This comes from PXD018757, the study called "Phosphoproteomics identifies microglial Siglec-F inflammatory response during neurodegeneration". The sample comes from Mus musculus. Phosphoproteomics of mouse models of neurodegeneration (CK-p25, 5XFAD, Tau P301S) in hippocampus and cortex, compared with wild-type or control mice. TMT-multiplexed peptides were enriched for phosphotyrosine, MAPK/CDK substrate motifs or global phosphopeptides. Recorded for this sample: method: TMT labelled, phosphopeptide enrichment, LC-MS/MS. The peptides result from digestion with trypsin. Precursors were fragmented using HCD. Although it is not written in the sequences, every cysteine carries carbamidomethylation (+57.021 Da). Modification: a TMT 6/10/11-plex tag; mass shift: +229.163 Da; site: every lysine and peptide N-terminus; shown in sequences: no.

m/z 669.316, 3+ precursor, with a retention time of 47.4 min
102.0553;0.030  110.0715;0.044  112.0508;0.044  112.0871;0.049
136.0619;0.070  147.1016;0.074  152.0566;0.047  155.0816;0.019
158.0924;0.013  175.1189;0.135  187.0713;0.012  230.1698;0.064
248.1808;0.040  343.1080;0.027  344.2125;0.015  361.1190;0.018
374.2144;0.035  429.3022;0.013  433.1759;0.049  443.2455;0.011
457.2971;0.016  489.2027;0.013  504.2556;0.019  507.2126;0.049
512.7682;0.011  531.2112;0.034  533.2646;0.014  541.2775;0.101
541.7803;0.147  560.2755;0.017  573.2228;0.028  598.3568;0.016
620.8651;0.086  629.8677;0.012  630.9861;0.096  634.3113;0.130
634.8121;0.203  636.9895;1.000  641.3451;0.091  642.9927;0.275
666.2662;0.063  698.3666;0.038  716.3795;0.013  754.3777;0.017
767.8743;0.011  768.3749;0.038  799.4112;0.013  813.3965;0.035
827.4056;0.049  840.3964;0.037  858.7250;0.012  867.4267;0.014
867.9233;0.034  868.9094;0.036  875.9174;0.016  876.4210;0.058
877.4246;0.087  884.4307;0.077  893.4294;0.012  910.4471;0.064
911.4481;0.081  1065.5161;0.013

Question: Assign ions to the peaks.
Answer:
175.1189: y_1 +R
374.2144: y_3 +AQ
560.2755: y_5 +GE
716.3795: y_6 +R
512.7682: y_10 2+
541.2775: y_11 2+ +G
634.3113: y_13 2+ +GE
344.2125: b_2 +GG
457.2971: b_3 +L
158.0924: y_1-NH3
813.3965: y_8-NH3
910.4471: y_9-NH3
504.2556: y_10-NH3 2+
641.3451: b_5-H3PO4
698.3666: b_6-H3PO4
827.4056: b_7-H3PO4
884.4307: b_8-H3PO4
767.8743: b_15-H3PO4 2+
867.4267: b_17-H3PO4 2+
429.3022: a_3
102.0553: E immonium
112.0871: R-NH3 immonium
230.1698: intact tag

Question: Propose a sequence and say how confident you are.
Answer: {"GGLS(ph)DGEGPPGGRGEAQR": "99%"}

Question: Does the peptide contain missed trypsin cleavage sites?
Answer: Yes; the enzyme missed 1, after R13.